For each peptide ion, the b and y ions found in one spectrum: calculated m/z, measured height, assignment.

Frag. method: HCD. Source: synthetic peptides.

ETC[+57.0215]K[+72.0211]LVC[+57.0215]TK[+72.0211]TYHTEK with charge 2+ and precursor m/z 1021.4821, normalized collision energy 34
1079.537, 47% (y8)
978.489, 36% (y7)
778.373, 74% (y6)
677.325, 71% (y5)
514.262, 100% (y4)
377.203, 57% (y3)
147.113, 23% (y1)

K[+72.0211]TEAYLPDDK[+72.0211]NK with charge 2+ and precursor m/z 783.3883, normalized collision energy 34
1264.606, 18% (y10)
1135.563, 18% (y9)
1064.526, 49% (y8)
901.463, 78% (y7)
788.378, 100% (y6)
576.299, 23% (y4)
502.251, 18% (b4)
461.272, 20% (y3)
431.214, 23% (b3)
302.171, 20% (b2)
147.113, 52% (y1)

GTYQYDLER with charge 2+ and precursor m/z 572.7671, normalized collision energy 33
986.458, 32% (y7)
823.394, 61% (y6)
695.336, 100% (y5)
532.273, 35% (y4)
450.198, 2% (b4)
417.246, 36% (y3)
412.201, 1% (y6++)
322.140, 2% (b3)
304.162, 13% (y2)
175.119, 66% (y1)
159.076, 10% (b2)

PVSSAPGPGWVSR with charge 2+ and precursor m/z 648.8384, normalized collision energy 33
1199.617, 8% (y12)
1100.548, 65% (y11)
1013.516, 15% (y10)
926.484, 12% (y9)
855.447, 100% (y8)
758.394, 8% (y7)
701.373, 6% (y6)
547.299, 1% (y4)
463.746, 1% (y9++)
442.230, 5% (b5)
428.227, 8% (y8++)
371.193, 5% (b4)
361.219, 2% (y3)
351.190, 1% (y6++)
284.160, 14% (b3)
262.151, 2% (y2)
197.128, 23% (b2)
175.119, 7% (y1)

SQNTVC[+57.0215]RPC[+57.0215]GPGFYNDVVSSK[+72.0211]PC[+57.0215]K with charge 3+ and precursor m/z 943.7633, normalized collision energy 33
1314.568, 42% (b12)
216.098, 100% (b2)
147.113, 45% (y1)

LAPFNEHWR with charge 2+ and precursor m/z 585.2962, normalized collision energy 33
1056.501, 4% (y8)
985.464, 47% (y7)
888.411, 43% (y6)
741.343, 57% (y5)
627.300, 10% (y4)
528.754, 11% (y8++)
498.257, 21% (y3)
493.236, 100% (y7++)
444.709, 17% (y6++)
371.175, 5% (y5++)
361.198, 12% (y2)
185.128, 14% (b2)
175.119, 33% (y1)

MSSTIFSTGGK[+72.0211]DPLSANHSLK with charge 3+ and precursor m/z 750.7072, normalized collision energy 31
1652.784, 7% (b16)
1583.802, 3% (y15)
1496.770, 9% (y14)
1494.714, 9% (b14)
1395.723, 3% (y13)
1169.551, 25% (b11)
1081.564, 43% (y10)
1052.504, 21% (b20++)
966.537, 100% (y9)
922.481, 4% (y17++)
869.484, 4% (y8)
865.939, 10% (y16++)
792.405, 49% (y15++)
756.400, 48% (y7)
748.889, 15% (y14++)
669.854, 18% (y12++)
669.368, 31% (y6)
667.312, 3% (b6)
598.331, 18% (y5)
585.279, 15% (b11++)
541.285, 6% (y10++)
520.244, 26% (b5)
484.288, 38% (y4)
483.772, 20% (y9++)
407.159, 39% (b4)
378.704, 7% (y7++)
347.229, 12% (y3)
306.112, 19% (b3)
260.197, 24% (y2)
219.080, 31% (b2)
147.113, 66% (y1)